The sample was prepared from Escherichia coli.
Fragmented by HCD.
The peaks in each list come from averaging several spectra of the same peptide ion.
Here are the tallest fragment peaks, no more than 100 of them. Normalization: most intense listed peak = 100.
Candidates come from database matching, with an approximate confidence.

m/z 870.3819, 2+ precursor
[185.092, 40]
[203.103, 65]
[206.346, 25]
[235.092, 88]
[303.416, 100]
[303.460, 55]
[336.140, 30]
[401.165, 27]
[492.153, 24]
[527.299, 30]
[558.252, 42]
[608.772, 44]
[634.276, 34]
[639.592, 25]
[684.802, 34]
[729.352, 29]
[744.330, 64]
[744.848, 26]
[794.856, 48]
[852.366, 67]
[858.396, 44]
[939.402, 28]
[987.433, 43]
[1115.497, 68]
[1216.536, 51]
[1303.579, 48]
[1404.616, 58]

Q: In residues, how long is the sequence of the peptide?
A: 16 residues in total.

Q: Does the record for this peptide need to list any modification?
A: No.

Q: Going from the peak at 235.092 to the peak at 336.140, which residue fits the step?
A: The spacing comes out at 101.048. That corresponds to threonine (T), residue mass 101.048.

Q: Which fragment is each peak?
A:
m/z 235.09: y(2)
m/z 336.14: y(3)
m/z 527.30: b(5)
m/z 729.35: b(7)
m/z 858.40: b(8)
m/z 987.43: b(9)
m/z 1115.50: b(10)
m/z 558.25: b(10)++
m/z 1216.54: b(11)
m/z 608.77: b(11)++
m/z 1303.58: b(12)
m/z 1404.62: b(13)
m/z 744.33: b(14)-H2O++
m/z 794.86: b(15)-H2O++
m/z 185.09: TT-H2O internal
m/z 203.10: TT internal

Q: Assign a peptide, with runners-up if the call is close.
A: AADIRSDEEQTSTTTD
Match confidence: 0.99
Other contenders: none

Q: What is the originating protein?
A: LPS-assembly lipoprotein LptE (lptE, P0ADC1), residues 164 to 179.